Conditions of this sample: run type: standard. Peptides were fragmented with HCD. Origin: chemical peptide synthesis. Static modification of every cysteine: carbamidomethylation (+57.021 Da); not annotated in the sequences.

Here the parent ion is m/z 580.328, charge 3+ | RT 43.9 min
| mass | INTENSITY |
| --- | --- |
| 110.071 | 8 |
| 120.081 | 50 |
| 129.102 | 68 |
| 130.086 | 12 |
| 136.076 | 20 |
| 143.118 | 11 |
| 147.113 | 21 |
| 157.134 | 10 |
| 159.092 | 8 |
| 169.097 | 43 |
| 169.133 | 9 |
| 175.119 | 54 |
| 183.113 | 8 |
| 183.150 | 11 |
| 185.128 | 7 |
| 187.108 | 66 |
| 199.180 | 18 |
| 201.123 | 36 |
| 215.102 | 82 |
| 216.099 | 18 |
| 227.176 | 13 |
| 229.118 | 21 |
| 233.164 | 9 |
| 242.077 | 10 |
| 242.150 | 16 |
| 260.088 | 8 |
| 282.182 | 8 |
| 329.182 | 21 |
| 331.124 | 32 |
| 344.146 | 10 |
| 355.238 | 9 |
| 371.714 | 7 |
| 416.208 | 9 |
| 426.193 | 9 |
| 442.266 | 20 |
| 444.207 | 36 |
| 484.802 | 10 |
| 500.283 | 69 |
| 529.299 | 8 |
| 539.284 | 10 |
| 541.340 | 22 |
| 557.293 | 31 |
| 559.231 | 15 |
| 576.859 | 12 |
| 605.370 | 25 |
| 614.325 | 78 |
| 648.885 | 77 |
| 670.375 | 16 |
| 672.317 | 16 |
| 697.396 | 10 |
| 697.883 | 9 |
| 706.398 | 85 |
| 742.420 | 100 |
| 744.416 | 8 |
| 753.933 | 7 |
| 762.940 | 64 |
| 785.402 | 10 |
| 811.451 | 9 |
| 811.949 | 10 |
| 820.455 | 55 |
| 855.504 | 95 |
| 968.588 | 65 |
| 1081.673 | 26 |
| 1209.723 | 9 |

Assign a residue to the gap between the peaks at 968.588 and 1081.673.
The match is leucine or isoleucine (L/I): gap 113.085, residue mass 113.084.

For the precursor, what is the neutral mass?
1737.962 Da, from (m/z − 1.00728) × 3.

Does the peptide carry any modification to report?
No, none.

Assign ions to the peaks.
| m/z | ion |
|---|---|
| 742.420 | y6 |
| 855.504 | y7 |
| 706.398 | y13++ |
| 215.102 | b2 |
| 614.325 | y5 |
| 648.885 | y12++ |
| 500.283 | y4 |
| 187.108 | a2 |
| 968.588 | y8 |
| 762.940 | y14++ |
| 820.455 | y15++ |
| 175.119 | y1 |
| 201.123 | int(DL-CO) |
| 331.124 | int(DSGA) |
| 1081.673 | y9 |
| 605.370 | y11++ |
| 541.340 | y9++ |
| 329.182 | int(SGAL) |
| 229.118 | int(DL) |
| 216.099 | int(SGA) |
| 199.180 | int(LL-CO) |
| 242.150 | int(GAL) |
| 227.176 | int(LL) |
| 576.859 | y10++ |
| 811.949 | y15-H2O++ isotope |
| 157.134 | int(AL-CO) |
| 484.802 | y8++ |
| 697.396 | y13-H2O++ |
| 242.077 | int(DSG-H2O) |
| 344.146 | int(DLD) |
| 811.451 | y15-H2O++ |
| 697.883 | y13-NH3++ |
| 1209.723 | y11 |
| 260.088 | int(DSG) |
| 753.933 | y14-H2O++ |
| 371.714 | y6++ |
| 185.128 | int(AL) |

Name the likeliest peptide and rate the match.
VDLDSGALLIKNPIDR
Assignment confidence: 99%

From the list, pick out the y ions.
y1, y4, y5, y6, y7, y8, y9, y10, y11, y12, y13, y14 and y15.

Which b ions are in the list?
b2.

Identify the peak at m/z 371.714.
m/z 371.714 represents y6++, namely the last 6 residues (KNPIDR), charge 2+.